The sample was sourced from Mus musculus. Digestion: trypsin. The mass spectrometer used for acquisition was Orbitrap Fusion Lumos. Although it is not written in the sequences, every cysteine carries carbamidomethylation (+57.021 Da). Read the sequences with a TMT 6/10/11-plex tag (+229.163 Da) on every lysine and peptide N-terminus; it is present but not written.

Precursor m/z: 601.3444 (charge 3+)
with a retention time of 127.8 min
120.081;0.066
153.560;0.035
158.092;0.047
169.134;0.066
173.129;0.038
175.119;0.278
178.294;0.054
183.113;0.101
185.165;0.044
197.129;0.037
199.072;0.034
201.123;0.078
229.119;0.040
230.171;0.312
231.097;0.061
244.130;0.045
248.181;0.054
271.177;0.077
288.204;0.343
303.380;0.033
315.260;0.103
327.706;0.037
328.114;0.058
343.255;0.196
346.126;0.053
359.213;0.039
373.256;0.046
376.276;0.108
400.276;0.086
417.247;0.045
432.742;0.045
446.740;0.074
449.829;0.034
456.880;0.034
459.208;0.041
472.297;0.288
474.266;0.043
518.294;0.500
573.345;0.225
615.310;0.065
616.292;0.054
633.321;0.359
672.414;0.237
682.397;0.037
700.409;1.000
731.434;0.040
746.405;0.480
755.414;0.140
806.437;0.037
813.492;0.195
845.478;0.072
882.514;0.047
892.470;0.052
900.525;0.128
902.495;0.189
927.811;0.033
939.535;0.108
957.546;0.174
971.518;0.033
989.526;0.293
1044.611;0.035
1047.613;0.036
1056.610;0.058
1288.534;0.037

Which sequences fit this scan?
IEEVLSGVLDTELR, almost certain

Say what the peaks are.
158.092 -> y1-NH3; 173.129 -> int(LS-CO); 175.119 -> y1; 183.113 -> int(LS-H2O); 201.123 -> int(LS); 229.119 -> int(EV); 230.171 -> intact tag; 231.097 -> int(TE); 244.130 -> int(SGV); 271.177 -> y2-NH3; 288.204 -> y2; 315.260 -> a1; 328.114 -> int(DTE-H2O); 343.255 -> b1; 346.126 -> int(DTE); 417.247 -> y3; 459.208 -> int(LDTE); 472.297 -> b2; 518.294 -> y4; 573.345 -> a3; 615.310 -> y5-H2O; 616.292 -> y5-NH3; 633.321 -> y5; 672.414 -> a4; 682.397 -> b4-H2O; 700.409 -> b4; 746.405 -> y6; 813.492 -> b5; 845.478 -> y7; 882.514 -> b6-H2O; 900.525 -> b6; 902.495 -> y8; 939.535 -> b7-H2O; 957.546 -> b7; 971.518 -> y9-H2O; 989.526 -> y9; 1056.610 -> b8

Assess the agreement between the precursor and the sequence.
m/z calculated: 601.3418. Resulting error: +4.3 ppm.